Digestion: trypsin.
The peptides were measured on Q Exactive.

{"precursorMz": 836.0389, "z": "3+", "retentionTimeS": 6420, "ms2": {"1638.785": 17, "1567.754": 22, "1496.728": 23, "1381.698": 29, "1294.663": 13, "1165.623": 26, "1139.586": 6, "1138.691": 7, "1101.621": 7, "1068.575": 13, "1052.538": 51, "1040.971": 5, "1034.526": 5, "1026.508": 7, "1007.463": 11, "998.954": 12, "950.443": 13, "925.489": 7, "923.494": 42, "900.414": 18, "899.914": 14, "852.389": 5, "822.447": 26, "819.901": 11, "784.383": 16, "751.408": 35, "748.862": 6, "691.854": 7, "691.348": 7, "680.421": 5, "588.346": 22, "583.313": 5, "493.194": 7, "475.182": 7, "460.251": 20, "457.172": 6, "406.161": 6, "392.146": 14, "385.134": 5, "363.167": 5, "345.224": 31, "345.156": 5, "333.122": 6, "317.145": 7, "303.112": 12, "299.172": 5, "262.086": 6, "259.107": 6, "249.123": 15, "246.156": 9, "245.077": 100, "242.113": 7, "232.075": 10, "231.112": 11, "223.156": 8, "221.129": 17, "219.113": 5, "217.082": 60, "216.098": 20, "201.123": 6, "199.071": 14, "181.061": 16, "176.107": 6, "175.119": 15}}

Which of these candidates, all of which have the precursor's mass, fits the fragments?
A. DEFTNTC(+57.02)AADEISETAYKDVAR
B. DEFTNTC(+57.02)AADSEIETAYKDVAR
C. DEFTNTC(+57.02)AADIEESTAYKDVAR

B - DEFTNTC(+57.02)AADSEIETAYKDVAR. Matched b and y fragment ions: 24 for A, 26 for B and 23 for C.

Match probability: 0.99
Peak identities: 245.077 -> b2 | 217.082 -> a2 | 1052.538 -> y9 | 923.494 -> y8 | 751.408 -> y6 | 345.224 -> y3 | 1381.698 -> y12 | 822.447 -> y7 | 1165.623 -> y10 | 1496.728 -> y13 | 1567.754 -> y14 | 588.346 -> y5 | 216.098 -> internal TN | 460.251 -> y4 | 900.414 -> y16^2 isotope | 1638.785 -> y15 | 221.129 -> internal FT-CO | 784.383 -> y14^2 | 249.123 -> internal FT | 175.119 -> y1 | 392.146 -> b3 | 899.914 -> y16^2 | 950.443 -> y17^2 | 1294.663 -> y11 | 998.954 -> y18-NH3^2 | 303.112 -> internal C(+57.02)AA | 819.901 -> y15^2 | 1007.463 -> y18^2 | 231.112 -> internal FT-H2O | 232.075 -> internal C(+57.02)A | 246.156 -> y2 | 475.182 -> b4-H2O | 493.194 -> b4 | 691.854 -> y12^2 isotope | 691.348 -> y12^2 | 317.145 -> internal TNT | 262.086 -> internal TC(+57.02) | 748.862 -> y13^2 | 333.122 -> internal TC(+57.02)A | 583.313 -> y10^2 | 363.167 -> internal FTN | 1034.526 -> y9-H2O | 345.156 -> internal FTN-H2O